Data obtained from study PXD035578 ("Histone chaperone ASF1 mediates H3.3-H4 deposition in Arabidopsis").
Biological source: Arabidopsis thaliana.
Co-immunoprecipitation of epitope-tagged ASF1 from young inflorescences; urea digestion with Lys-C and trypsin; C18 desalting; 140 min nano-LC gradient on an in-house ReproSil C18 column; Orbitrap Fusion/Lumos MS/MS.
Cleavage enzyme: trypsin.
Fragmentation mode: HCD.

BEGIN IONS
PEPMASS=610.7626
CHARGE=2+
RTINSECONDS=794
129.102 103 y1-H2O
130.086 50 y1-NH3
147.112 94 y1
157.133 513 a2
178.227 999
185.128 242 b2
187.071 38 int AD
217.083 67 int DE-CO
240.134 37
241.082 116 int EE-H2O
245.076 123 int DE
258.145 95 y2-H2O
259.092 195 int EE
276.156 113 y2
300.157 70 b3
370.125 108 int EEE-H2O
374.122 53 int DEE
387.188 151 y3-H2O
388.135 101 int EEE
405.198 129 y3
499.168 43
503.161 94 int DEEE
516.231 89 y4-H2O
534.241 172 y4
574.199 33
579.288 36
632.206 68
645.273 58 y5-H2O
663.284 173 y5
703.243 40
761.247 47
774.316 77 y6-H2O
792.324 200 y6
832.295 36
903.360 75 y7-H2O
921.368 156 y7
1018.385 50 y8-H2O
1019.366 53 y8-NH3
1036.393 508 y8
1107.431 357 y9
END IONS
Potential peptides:
1. LADEEEEEEK (confidence 0.99)
Modifications: none | Calculated monoisotopic mass: 1219.5092 Da | Intensity explained: 77% | Backbone bonds with an ion: 9 of 9 | Measured neutral mass: 1219.511 Da | Residues the ladder does not order: none